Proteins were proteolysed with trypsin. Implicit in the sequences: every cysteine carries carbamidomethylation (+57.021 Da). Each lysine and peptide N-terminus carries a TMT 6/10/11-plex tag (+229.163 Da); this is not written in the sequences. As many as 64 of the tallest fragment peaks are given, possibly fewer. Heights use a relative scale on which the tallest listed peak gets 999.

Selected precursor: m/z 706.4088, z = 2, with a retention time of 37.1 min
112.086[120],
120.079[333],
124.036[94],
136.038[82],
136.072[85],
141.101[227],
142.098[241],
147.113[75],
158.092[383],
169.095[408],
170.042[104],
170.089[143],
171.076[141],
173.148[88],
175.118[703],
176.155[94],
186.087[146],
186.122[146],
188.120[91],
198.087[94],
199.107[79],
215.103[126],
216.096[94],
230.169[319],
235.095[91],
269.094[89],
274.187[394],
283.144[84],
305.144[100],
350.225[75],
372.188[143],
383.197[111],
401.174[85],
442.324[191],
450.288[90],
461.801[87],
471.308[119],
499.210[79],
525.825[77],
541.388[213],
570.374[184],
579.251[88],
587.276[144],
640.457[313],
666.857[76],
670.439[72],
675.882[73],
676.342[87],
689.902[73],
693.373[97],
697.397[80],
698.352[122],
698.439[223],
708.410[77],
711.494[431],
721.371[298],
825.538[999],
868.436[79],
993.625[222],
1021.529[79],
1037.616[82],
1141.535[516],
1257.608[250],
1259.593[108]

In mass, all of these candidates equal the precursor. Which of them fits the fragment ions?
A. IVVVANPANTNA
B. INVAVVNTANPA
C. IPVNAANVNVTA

Answer: A
b and y ions matched in the spectrum: 8 for A, 3 for B and 0 for C.

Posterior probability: 0.99
What each peak is:
y3	305.144
y6	587.276
b2	442.324
b3	541.388
b4	640.457
b5	711.494
b6	825.538
b8	993.625
y2-H2O	186.087
y4-H2O	401.174
p-H2O++	697.397
whole tag	230.169